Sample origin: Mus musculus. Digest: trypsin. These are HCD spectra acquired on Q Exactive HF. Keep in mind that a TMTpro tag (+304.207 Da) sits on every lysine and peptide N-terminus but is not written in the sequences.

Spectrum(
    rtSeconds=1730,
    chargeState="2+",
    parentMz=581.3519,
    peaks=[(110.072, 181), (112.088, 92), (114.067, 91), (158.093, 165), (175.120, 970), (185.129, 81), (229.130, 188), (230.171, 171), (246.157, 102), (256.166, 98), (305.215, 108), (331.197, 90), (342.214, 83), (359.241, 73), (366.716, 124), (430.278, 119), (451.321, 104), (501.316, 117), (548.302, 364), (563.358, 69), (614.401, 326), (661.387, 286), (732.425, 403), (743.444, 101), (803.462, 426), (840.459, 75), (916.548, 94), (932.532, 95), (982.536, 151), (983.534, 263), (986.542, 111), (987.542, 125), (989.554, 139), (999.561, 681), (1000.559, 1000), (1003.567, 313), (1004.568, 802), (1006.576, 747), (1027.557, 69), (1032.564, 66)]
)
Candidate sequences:
* NELAALAR [confident, 99%]
Modifications: only the fixed ones | Calculated monoisotopic mass: 1160.6838 Da | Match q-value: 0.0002 | Measured neutral mass: 1160.689 Da
Fragment matches:
112.088	R-NH3 immonium
158.093	y1-NH3
175.120	y1
229.130	y2-NH3
246.157	y2
256.166	int. LAA
305.215	tag ion
342.214	y3-NH3
359.241	y3
430.278	y4
501.316	y5
548.302	b2
614.401	y6
661.387	b3
732.425	b4
743.444	y7
803.462	b5
916.548	b6